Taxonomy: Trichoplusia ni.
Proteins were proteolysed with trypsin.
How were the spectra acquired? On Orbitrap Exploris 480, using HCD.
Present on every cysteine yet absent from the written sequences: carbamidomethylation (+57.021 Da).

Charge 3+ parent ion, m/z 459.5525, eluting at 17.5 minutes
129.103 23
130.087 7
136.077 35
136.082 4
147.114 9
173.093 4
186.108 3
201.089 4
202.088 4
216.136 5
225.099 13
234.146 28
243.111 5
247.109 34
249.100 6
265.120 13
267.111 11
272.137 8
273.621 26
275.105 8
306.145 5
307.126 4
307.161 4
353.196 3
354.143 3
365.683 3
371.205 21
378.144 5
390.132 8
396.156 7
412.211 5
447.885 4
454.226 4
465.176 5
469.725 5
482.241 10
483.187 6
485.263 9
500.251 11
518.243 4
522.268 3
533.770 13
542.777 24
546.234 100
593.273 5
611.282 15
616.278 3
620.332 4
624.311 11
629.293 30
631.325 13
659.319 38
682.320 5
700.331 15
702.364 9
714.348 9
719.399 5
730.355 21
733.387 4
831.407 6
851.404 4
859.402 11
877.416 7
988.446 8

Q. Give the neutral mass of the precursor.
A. Neutral mass = 3 × (m/z − 1.00728) = 1375.636 Da.

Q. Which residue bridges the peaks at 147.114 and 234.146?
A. Gap of 87.032 observed, consistent with residue mass 87.032 for serine (S).

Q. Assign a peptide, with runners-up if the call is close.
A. {"EYDRLAEEHSK": "almost certain"}

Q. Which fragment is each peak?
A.
* 129.103 = y1-H2O
* 130.087 = y1-NH3
* 136.077 = immonium Y
* 147.114 = y1
* 173.093 = AE-CO internal
* 186.108 = y3^2
* 201.089 = AE internal
* 216.136 = y2-H2O
* 225.099 = HS internal
* 234.146 = y2
* 249.100 = EH-H2O internal
* 265.120 = a2
* 267.111 = EH internal
* 272.137 = DR internal
* 273.621 = b4-H2O^2
* 275.105 = b2-H2O
* 306.145 = y5-H2O^2
* 353.196 = y3-H2O
* 354.143 = EHS internal
* 365.683 = b6-H2O^2
* 371.205 = y3
* 378.144 = EEH-H2O internal
* 390.132 = b3-H2O
* 396.156 = EEH internal
* 482.241 = y4-H2O
* 483.187 = EEHS internal
* 485.263 = y8^2
* 500.251 = y4
* 533.770 = y9-H2O^2
* 542.777 = y9^2
* 546.234 = b4-H2O
* 611.282 = y5-H2O
* 624.311 = y10^2
* 629.293 = y5
* 659.319 = b5-H2O
* 682.320 = y6-H2O
* 700.331 = y6
* 730.355 = b6-H2O
* 859.402 = b7-H2O
* 877.416 = b7
* 988.446 = b8-H2O

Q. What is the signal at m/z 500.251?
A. m/z 500.251 is due to y4, that is, the last 4 residues (EHSK), charge 1+.

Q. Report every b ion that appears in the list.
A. b7.